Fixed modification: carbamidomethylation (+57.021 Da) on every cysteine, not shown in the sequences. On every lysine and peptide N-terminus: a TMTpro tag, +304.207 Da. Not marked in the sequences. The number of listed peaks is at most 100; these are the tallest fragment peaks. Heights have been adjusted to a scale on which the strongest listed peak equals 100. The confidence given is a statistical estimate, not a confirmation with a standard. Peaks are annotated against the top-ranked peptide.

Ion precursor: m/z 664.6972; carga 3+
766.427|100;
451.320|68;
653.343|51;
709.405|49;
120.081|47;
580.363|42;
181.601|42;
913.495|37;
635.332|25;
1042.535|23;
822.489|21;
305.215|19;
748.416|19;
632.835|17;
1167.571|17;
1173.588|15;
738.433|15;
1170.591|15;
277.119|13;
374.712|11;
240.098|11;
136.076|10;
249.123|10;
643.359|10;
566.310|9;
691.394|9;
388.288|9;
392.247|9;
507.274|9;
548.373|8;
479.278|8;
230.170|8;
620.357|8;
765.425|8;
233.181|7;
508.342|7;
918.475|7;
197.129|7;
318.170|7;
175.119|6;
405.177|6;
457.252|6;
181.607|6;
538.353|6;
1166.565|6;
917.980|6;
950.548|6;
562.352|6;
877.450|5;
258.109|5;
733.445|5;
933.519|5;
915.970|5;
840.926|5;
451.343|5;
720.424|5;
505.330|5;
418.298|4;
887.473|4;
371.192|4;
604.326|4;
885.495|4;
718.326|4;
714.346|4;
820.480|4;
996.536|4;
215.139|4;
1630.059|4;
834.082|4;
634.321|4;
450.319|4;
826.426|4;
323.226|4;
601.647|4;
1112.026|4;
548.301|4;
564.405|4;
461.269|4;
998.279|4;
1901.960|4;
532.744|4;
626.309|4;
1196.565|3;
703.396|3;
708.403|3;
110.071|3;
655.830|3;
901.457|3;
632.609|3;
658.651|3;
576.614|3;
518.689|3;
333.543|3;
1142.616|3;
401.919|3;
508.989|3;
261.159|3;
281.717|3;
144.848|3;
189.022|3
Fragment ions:
120.081,immonium F
240.098,int EQ-H2O
249.123,int FE-CO
258.109,int EQ
261.159,int LF
277.119,int FE
305.215,cleaved tag
371.192,int EQL
392.247,b1
405.177,int FEQ
451.320,y1
461.269,b2-H2O
479.278,b2
548.301,b3-H2O
562.352,y2-H2O
566.310,b3
580.363,y2
635.332,b4-H2O
653.343,b4
691.394,y3-H2O
709.405,y3
738.433,a5
748.416,b5-H2O
766.427,b5
822.489,y4
885.495,a6
913.495,b6
933.519,y5-NH3
950.548,y5
1042.535,b7
1170.591,b8
Hits:
1) SSSSLFEQLEEK [99%]
Modifications: only the fixed ones; Molecular formula: C75[13C]14H144N16[15N]4O30; Precursor mass error: -0.5 ppm; Share of listed intensity explained: 61%; Bond coverage: 11 of 11; Measured neutral mass: 1991.070 Da

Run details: The sample was obtained from Mus musculus. The study develops a luminescence-based high-throughput assay for GLUT4 translocation and identifies a small-molecule insulin sensitizer that acts through Unc119 proteins, independently of PPAR. Proteomics samples were TMTpro 16-plex labelled, pooled and fractionated, so each run holds a mix of conditions. Conditions of this sample: multiplex: pooled TMTpro-16plex channels of mixed experimental conditions. The protease used was trypsin. The spectra come from Orbitrap Eclipse, and fragmentation was by HCD.